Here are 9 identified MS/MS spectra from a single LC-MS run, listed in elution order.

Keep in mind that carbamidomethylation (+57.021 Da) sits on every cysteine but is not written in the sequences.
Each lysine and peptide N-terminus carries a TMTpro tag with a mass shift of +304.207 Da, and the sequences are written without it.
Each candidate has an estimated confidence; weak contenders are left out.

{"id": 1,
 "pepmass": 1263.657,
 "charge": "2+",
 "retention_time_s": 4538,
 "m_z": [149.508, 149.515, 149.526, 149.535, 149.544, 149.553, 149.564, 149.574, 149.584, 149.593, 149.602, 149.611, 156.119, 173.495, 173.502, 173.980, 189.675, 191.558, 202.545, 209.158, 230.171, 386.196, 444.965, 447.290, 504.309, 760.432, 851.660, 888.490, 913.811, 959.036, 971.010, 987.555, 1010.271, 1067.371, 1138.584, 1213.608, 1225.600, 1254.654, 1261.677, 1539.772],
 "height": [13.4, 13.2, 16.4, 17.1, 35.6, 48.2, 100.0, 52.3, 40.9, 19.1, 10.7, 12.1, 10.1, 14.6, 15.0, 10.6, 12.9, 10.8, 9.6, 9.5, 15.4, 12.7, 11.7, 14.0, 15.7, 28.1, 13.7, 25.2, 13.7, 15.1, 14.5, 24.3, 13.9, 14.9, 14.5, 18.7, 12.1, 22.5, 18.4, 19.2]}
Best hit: AAGGAGAQVGGSISSGSSASSVTVTR, probability 0.90
Modifications: only the fixed ones | Calculated mass: 2525.3006 Da
Interpreted peaks:
b7	760.432
b8	888.490
b9	987.555
precursor-H2O(2+)	1254.654
y17	1539.772
b3	504.309
y12	1138.584
b2	447.290
y13	1225.600

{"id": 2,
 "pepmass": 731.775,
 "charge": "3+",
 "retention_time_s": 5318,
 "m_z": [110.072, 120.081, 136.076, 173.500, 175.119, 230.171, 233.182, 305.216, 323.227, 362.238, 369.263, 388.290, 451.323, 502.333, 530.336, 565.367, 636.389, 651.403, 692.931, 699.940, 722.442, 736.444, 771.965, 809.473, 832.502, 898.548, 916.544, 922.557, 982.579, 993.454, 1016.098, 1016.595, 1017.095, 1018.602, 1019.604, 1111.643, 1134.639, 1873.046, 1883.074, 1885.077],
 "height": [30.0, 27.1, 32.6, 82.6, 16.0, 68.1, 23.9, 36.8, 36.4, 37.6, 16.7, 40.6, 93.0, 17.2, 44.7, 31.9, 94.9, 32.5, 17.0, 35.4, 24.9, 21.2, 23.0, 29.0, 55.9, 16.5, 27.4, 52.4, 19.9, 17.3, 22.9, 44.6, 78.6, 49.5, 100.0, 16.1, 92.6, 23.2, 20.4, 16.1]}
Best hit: GPAPKPDLSAAEK, probability 0.99
Modifications: only the fixed ones | Calculated mass: 2192.2987 Da | Species: Mus musculus
Interpreted peaks:
b7(2+)	636.389
y1	451.323
y8	1134.639
y10(2+)	832.502
y6	922.557
b1	362.238
intact tag	305.216
y3	651.403
y5	809.473
y12(2+)	916.544
y4	722.442
b10(2+)	771.965
b9(2+)	736.444
a3	502.333
b8(2+)	692.931

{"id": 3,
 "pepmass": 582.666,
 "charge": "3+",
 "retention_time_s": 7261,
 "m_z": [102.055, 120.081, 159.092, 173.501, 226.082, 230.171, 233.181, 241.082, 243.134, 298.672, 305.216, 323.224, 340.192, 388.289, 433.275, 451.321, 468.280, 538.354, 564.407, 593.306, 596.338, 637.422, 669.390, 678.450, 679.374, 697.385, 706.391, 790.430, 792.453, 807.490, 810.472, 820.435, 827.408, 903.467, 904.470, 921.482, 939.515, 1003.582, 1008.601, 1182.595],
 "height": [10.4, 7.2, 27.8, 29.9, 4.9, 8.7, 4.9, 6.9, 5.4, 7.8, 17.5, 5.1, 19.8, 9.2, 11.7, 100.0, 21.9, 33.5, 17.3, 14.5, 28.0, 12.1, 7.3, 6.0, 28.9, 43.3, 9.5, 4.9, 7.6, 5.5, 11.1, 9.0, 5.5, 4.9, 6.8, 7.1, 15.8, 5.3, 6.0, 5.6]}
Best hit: YQTIEENIK, probability 0.99
Modifications: only the fixed ones | Calculated mass: 1744.9856 Da | Species: Mus musculus
Interpreted peaks:
y1	451.321
b3	697.385
b3-H2O	679.374
b2	596.338
b1	468.280
intact tag	305.216
y2	564.407
b5	939.515
b4	810.472
Imm-E	102.055
b4-H2O	792.453
a3	669.390
y3	678.450
b7	1182.595
y4	807.490
int. IE	243.134

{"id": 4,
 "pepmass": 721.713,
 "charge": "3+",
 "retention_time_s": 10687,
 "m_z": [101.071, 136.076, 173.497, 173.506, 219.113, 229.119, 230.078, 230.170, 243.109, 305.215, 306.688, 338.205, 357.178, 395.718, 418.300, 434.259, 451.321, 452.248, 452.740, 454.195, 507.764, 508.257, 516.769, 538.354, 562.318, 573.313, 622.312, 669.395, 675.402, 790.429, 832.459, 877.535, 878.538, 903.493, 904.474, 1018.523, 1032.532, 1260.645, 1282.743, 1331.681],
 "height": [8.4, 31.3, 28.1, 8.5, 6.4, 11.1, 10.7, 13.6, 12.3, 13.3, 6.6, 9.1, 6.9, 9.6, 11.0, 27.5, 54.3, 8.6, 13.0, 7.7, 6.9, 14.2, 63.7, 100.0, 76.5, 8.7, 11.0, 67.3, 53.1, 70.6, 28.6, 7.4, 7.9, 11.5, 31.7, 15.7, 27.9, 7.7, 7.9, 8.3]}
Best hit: EQLDNQLDAYMSK, probability 0.99
Modifications: only the fixed ones | Calculated mass: 2162.1175 Da | Species: Mus musculus
Interpreted peaks:
y2	538.354
b2	562.318
b4	790.429
y3	669.395
y1	451.321
b3	675.402
b5	904.474
Imm-Y	136.076
y4	832.459
b6	1032.532
b1	434.259
y6	1018.523
intact tag	305.215
int. NQ	243.109
y5	903.493
int. LD	229.119
int. DN	230.078
y5(2+)	452.248
Imm-Q	101.071
b9	1331.681
b8	1260.645
int. QLD	357.178

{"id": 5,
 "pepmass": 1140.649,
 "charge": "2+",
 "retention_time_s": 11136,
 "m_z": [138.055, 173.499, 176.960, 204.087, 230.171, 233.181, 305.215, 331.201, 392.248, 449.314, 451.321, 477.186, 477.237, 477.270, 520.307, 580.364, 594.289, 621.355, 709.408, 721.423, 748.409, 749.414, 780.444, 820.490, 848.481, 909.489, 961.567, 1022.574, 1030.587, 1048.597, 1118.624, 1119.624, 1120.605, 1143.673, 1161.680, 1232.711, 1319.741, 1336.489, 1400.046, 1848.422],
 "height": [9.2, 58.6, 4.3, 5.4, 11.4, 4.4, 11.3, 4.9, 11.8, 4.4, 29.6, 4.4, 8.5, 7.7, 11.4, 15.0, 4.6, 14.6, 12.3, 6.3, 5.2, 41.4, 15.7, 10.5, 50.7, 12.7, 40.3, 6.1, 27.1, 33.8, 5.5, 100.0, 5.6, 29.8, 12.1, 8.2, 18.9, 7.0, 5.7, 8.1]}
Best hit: SQTQVISIPLEAEEK, probability 0.99
Modifications: only the fixed ones | Calculated mass: 2279.2870 Da | Species: Mus musculus
Interpreted peaks:
y7	1119.624
b5	848.481
b4	749.414
b6	961.567
b7	1048.597
b8-H2O	1143.673
y1	451.321
b7-H2O	1030.587
y9	1319.741
y4	780.444
y2	580.364
b3	621.355
y5	909.489
y3	709.408
b8	1161.680
b1	392.248
b2	520.307
intact tag	305.215
a5	820.490
y8	1232.711
a4	721.423
y6	1022.574

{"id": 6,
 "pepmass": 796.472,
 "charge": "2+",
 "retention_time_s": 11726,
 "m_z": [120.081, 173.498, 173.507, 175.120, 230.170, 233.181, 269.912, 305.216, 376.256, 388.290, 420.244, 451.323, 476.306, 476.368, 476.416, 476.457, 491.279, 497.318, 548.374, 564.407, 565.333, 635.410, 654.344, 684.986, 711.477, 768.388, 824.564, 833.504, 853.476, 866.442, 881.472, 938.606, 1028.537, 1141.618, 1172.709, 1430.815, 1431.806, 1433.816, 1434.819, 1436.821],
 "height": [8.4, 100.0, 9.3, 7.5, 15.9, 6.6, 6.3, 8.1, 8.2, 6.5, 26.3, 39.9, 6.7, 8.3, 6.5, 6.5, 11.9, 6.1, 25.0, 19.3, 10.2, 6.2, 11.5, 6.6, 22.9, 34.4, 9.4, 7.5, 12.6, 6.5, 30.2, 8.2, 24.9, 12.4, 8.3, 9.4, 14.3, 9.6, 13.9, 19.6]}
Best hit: DAYNIFLK, probability 0.99
Modifications: only the fixed ones | Calculated mass: 1590.9267 Da | Species: Mus musculus
Interpreted peaks:
y1	451.323
b4	768.388
b5	881.472
b1	420.244
b6	1028.537
y3	711.477
y2	564.407
a5	853.476
b7	1141.618
b2	491.279
b3	654.344
y4	824.564
Imm-F	120.081
y7	1172.709
y5	938.606
intact tag	305.216

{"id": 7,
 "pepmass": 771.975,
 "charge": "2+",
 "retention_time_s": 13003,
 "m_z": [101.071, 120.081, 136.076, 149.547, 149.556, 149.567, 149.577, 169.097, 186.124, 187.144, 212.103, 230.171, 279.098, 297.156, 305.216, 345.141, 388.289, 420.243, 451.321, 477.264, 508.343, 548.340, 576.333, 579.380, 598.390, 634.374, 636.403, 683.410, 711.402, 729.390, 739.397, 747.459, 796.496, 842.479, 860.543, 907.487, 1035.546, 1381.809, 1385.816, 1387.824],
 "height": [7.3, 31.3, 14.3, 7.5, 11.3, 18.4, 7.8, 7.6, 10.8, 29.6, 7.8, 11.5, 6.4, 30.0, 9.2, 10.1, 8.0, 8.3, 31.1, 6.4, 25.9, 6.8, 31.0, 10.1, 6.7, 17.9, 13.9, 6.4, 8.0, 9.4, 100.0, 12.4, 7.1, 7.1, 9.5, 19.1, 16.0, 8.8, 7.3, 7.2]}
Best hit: TLDLLTMK, probability 0.90
Modifications: only the fixed ones | Calculated mass: 1541.9348 Da | Species: Mus musculus
Interpreted peaks:
y1	451.321
b3	634.374
b4	747.459
b5	860.543
intact tag	305.216
y4	796.496
y3	683.410

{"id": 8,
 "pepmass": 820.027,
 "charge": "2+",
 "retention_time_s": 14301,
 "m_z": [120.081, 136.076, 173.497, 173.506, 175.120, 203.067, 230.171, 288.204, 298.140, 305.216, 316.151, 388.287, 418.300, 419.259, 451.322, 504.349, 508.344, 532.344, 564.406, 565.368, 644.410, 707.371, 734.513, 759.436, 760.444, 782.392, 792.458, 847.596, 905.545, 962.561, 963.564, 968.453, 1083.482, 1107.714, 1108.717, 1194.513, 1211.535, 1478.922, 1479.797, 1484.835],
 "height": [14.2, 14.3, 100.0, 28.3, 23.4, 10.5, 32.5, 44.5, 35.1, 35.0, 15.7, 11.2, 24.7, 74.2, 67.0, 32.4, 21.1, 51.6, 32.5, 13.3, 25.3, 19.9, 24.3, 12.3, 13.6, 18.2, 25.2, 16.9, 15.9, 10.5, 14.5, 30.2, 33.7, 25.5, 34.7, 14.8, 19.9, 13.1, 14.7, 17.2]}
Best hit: M(+15.99)LNLLGILK, probability 0.98
Modifications: oxidation on M1 | Calculated mass: 1638.0399 Da | Species: Mus musculus
Interpreted peaks:
y1	451.322
intact tag	305.216
y2	564.406
b4	792.458
y4	734.513
y5	847.596
b5	905.545
b6	962.561

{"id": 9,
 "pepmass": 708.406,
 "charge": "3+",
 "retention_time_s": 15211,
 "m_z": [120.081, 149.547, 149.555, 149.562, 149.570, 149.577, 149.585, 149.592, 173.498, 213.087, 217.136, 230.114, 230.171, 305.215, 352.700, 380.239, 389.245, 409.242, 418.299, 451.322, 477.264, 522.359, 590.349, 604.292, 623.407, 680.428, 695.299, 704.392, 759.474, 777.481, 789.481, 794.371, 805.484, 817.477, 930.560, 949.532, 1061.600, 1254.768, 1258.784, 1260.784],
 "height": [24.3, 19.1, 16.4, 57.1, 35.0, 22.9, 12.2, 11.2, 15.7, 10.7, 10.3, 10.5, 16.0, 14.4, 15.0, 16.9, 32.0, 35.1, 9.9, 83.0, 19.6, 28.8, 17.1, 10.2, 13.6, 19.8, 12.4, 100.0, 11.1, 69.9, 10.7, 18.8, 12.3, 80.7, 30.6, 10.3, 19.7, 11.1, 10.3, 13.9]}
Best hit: GDINLLMLGDPGTAK, probability 0.99
Modifications: only the fixed ones | Calculated mass: 2122.1953 Da | Species: Mus musculus
Interpreted peaks:
b4	704.392
y1	451.322
b5	817.477
y5	777.481
y5(2+)	389.245
b6	930.560
y2	522.359
y4	680.428
b7	1061.600
b2	477.264
b3	590.349
y5-H2O(2+)	380.239
intact tag	305.215
y3	623.407
y5-H2O	759.474
int. DP	213.087
a5	789.481
int. GTA	230.114
y7	949.532

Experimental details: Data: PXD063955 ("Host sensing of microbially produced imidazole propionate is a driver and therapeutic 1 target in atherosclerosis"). The sample under study is from Mus musculus. Protease for the digest: trypsin. Spectra were recorded on Orbitrap Fusion using HCD fragmentation.